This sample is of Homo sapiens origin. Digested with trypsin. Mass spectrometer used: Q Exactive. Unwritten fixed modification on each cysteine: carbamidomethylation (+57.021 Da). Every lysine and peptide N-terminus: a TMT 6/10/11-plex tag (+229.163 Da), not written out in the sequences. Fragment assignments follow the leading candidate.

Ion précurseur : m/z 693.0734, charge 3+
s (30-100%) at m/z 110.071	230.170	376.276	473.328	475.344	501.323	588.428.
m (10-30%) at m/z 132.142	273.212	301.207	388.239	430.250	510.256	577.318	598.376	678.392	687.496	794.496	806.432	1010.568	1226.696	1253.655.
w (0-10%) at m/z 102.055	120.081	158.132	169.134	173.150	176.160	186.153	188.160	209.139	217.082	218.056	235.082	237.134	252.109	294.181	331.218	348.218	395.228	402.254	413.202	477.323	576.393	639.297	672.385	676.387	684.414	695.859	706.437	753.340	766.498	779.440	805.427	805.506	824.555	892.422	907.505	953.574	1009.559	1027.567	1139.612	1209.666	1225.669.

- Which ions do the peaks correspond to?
  376.276 → y1
475.344 → y2
588.428 → y3
687.496 → y4
824.555 → y5
331.218 → b1
388.239 → b2
501.323 → b3
598.376 → b4
794.496 → b6
1010.568 → b8
1139.612 → b9
1253.655 → b10
695.859 → b11++
473.328 → a3
766.498 → a6
1225.669 → a10
209.139 → internal-HV-CO
217.082 → internal-TD
237.134 → internal-HV
252.109 → internal-NH
294.181 → internal-PPV
395.228 → internal-PPVT
413.202 → internal-PVTD
510.256 → internal-PPVTD
639.297 → internal-PPVTDE
102.055 → imm E
110.071 → imm H
230.170 → tag ion

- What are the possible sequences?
  TGLPPVTDENHVIVK
Reliability: firm
Close rivals: none close

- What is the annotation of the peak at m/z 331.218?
  The peak at m/z 331.218 belongs to b1, i.e. the first residue (T), charge 1+.

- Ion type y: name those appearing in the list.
  y1, y2, y3, y4 and y5.

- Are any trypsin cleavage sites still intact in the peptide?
  None were missed.